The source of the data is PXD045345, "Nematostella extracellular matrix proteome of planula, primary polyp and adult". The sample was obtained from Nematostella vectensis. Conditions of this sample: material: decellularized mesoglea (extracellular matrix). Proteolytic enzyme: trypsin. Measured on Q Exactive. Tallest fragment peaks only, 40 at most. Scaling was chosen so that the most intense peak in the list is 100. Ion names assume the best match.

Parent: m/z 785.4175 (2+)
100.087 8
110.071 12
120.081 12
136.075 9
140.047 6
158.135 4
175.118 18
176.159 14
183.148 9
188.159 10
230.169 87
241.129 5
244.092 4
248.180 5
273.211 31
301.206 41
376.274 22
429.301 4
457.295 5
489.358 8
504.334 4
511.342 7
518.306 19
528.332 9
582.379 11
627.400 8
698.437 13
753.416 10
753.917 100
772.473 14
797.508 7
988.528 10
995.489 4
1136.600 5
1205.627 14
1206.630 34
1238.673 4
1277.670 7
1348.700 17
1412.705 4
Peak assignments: [(175.118, "y(1)"), (301.206, "b(1)"), (511.342, "b(3)"), (582.379, "b(4)"), (988.528, "b(7)"), (518.306, "y(4)-CH4SO"), (995.489, "y(8)-CH4SO"), (1205.627, "y(10)-CH4SO"), (273.211, "a(1)"), (753.416, "parent-CH4SO^2"), (120.081, "F immonium"), (136.075, "Y immonium"), (230.169, "tag ion")]
Rank 1: [TMT6plex]-APIAYQDFIM[Oxidation]R [almost certain]
Modified residues: a TMT 6/10/11-plex tag on the N-terminus and oxidation on M10
Chemical formula: C69[13C]4H113N16[15N]O19S
Mass error: -1.2 ppm
Intensity explained: 44%
Backbone bonds with an ion: 5 of 10
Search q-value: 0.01
Source protein: MACPF domain-containing protein (NEMVEDRAFT_v1g196263, A7RF41)
Protein positions: 286-296
Protein's organism: Nematostella vectensis